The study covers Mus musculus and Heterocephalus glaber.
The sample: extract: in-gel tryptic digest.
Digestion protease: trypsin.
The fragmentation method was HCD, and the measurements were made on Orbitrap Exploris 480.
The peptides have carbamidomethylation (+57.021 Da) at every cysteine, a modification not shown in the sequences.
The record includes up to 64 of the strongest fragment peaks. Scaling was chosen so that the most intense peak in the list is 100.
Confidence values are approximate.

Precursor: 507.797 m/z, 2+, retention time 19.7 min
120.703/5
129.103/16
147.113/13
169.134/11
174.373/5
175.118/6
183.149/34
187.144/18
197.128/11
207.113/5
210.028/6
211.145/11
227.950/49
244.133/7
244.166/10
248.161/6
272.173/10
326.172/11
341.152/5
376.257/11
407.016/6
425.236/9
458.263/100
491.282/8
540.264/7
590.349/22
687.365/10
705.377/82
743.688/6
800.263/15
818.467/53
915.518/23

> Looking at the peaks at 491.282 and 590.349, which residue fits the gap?
gap=99.067; residue=valine (V); residue mass=99.068

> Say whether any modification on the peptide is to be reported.
No modifications to list.

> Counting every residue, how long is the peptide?
9 residues.

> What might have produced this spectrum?
VPIDVDKTK (confident)

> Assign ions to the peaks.
147.113 (y1); 248.161 (y2); 376.257 (y3); 491.282 (y4); 590.349 (y5); 705.377 (y6); 818.467 (y7); 915.518 (y8); 458.263 (y8^2); 197.128 (b2); 425.236 (b4); 129.103 (y1-H2O); 687.365 (y6-H2O); 169.134 (a2); 183.149 (PI-CO internal); 211.145 (PI internal); 326.172 (PID internal); 540.264 (PIDVD internal)

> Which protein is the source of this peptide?
Nucleobindin-2 (Nucb2, P81117, Mus musculus), residues 25 to 33.